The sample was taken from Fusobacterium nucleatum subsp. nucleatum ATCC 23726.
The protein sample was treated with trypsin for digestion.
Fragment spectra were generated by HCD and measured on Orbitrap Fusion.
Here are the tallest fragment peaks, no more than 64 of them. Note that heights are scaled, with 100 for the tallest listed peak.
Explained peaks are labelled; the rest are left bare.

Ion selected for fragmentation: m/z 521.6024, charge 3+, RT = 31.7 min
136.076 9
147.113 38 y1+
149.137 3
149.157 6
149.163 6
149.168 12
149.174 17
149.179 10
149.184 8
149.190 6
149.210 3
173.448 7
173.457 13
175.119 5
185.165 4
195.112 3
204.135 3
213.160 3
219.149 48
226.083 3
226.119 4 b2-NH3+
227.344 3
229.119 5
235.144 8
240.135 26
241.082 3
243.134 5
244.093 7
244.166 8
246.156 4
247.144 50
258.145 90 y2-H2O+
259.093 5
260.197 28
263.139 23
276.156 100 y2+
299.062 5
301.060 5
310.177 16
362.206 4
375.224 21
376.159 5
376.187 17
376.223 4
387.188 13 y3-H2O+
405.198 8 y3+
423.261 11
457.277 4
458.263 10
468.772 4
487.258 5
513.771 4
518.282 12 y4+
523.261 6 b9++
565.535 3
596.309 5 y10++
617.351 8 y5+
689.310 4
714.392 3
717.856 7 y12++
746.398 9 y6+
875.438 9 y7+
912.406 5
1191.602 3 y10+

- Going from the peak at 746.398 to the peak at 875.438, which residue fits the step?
  A difference of 129.040 is observed; it matches glutamate (E), residue mass 129.043.

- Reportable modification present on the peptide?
  None.

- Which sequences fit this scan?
  KNETSKEEVIEEK, very high, 99%